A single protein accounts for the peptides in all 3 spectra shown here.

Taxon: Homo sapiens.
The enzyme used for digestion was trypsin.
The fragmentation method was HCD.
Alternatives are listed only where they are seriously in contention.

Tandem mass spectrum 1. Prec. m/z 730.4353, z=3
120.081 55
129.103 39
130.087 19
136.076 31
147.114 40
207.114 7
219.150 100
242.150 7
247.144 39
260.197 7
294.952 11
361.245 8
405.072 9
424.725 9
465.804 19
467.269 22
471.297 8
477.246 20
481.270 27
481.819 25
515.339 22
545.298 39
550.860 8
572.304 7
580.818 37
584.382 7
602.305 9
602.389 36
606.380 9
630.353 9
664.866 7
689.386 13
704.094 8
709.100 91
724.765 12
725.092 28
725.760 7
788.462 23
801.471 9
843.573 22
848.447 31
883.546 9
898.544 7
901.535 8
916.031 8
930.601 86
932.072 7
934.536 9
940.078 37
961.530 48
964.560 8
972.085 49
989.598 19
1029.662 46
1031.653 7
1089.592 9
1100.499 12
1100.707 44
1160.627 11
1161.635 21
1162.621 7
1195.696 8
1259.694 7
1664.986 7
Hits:
  FVLM[+15.9949]RANIQAVSLKIQTLK | firm, 99%
Fragment ions:
mz,ion
120.081,F immonium
129.103,y1-H2O
130.087,y1-NH3
147.114,y1
219.150,a2
242.150,IQ internal
247.144,b2
260.197,y2
361.245,y3
424.725,b7++
465.804,y8++
471.297,y4-H2O
481.270,b8++
515.339,y9++
545.298,b9++
550.860,y10++
572.304,b10-NH3++
580.818,b10++
584.382,y5-H2O
602.389,y5
606.380,y11-NH3++
630.353,b11++
664.866,b12-H2O++
709.100,precursor-CH4SO+++
724.765,precursor-NH3+++
843.573,y7
848.447,b7
930.601,y8
940.078,y17-CH4SO++
961.530,b8
972.085,y17++
1029.662,y9
1089.592,b9
1100.707,y10
1160.627,b10
1195.696,b11-CH4SO
1259.694,b11

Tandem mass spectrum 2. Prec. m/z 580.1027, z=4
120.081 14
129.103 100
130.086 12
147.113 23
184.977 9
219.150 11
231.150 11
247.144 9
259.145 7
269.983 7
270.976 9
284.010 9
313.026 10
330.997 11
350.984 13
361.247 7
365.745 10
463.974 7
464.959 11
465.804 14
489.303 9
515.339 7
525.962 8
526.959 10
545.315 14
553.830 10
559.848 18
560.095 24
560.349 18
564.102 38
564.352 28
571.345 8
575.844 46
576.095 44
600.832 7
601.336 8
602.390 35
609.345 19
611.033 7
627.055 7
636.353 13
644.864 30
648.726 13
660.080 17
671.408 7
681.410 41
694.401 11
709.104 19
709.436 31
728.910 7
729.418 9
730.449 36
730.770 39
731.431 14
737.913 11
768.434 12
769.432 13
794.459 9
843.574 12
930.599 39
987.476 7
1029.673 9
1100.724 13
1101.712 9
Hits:
  KFVLM[+15.9949]RANIQAVSLKIQTLK | firm, 99%
Fragment ions:
mz,ion
120.081,F immonium
129.103,y1-H2O
130.086,y1-NH3
147.113,y1
259.145,b2-NH3
361.247,y3
365.745,y6++
465.804,y8++
489.303,y4
515.339,y9++
545.315,b9++
564.102,precursor-CH4SO++++
564.352,precursor-CH4SO++++ iso1
575.844,precursor-NH3++++
576.095,precursor-NH3++++ iso1
600.832,b10-NH3++
601.336,b10-NH3++ iso1
602.390,y5
609.345,b10++
636.353,b11-NH3++
644.864,b11++
681.410,y18+++
694.401,b12++
728.910,b13-H2O++
737.913,b13++
794.459,b14++
843.574,y7
930.599,y8
1029.673,y9

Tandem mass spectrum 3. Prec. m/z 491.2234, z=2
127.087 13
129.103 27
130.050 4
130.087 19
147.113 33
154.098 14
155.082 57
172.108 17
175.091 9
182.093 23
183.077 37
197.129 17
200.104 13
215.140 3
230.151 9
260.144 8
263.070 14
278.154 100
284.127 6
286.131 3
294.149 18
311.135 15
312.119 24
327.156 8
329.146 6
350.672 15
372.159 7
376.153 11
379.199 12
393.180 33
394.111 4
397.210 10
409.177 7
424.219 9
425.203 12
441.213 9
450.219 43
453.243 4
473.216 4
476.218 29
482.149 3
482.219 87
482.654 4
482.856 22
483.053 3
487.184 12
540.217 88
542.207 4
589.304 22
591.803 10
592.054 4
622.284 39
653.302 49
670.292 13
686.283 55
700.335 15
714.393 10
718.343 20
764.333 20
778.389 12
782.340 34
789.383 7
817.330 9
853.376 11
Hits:
  QAEIM[+15.9949]DMK | firm, 98%
Fragment ions:
mz,ion
129.103,y1-H2O
130.087,y1-NH3
147.113,y1
172.108,a2
182.093,b2-H2O
183.077,b2-NH3
200.104,b2
260.144,y2-H2O
263.070,M[+15.9949]D internal
278.154,y2
311.135,b3-H2O
312.119,b3-NH3
327.156,y5++
329.146,b3
376.153,y3-NH3
393.180,y3
394.111,M[+15.9949]DM internal
424.219,b4-H2O
425.203,b4-NH3
476.218,y4-CH4SO
482.219,precursor-H2O++
540.217,y4
589.304,y5-CH4SO
653.302,y5
686.283,b6-H2O
718.343,y6-CH4SO
764.333,y6-H2O
782.340,y6
789.383,y7-CH4SO
817.330,b7-H2O
853.376,y7

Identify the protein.
Charged multivesicular body protein 2a (CHMP2A, O43633).

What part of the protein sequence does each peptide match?
KFVLMRANIQAVSLKIQTLK (75-94), FVLMRANIQAVSLKIQTLK (76-94), QAEIMDMK (132-139).

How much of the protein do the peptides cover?
28 of 222 residues covered (13%).